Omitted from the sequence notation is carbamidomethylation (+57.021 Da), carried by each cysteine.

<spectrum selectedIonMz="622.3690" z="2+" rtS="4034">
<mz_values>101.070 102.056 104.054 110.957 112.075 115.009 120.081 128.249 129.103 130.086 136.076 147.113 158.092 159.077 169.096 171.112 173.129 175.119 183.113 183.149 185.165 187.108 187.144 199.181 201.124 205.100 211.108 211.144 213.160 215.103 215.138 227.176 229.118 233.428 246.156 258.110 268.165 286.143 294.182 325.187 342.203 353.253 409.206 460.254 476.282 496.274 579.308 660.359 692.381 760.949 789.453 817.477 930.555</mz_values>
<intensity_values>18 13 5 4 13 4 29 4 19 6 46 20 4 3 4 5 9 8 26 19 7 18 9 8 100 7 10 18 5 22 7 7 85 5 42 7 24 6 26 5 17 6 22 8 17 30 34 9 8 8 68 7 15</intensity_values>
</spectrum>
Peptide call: EVLLPLGIDFK
Est. probability: 99%
Modifications: none
Mass error: +0.9 ppm
Intensity explained: 62%
Backbone bonds with an ion: 7 of 10
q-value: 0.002
From protein: Type 11 methyltransferase (TPE_1316, S6A3R3)
Protein positions: 94-104
Order taken from the database: E1-V2, P5-L6, G7-I8
Interpreted peaks: 147.113: y1+; 294.182: y2+; 409.206: y3+; 579.308: y5+; 789.453: y7+; 229.118: b2+; 342.203: b3+; 129.103: y1-H2O+; 130.086: y1-NH3+; 211.108: b2-H2O+; 102.056: a1+; 201.124: a2+; 171.112: internal LG; 183.149: internal LP-CO; 185.165: internal VL-CO; 199.181: internal LL-CO; 211.144: internal LP; 213.160: internal VL; 227.176: internal LL; 268.165: internal PLG; 496.274: internal PLGID; 120.081: imm. F

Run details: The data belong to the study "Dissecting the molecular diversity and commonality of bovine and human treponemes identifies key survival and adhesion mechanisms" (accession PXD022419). The sample: organism: Treponema pedis; material: cell pellet. Peptides were produced with trypsin as the protease. The measurements were made on Q Exactive.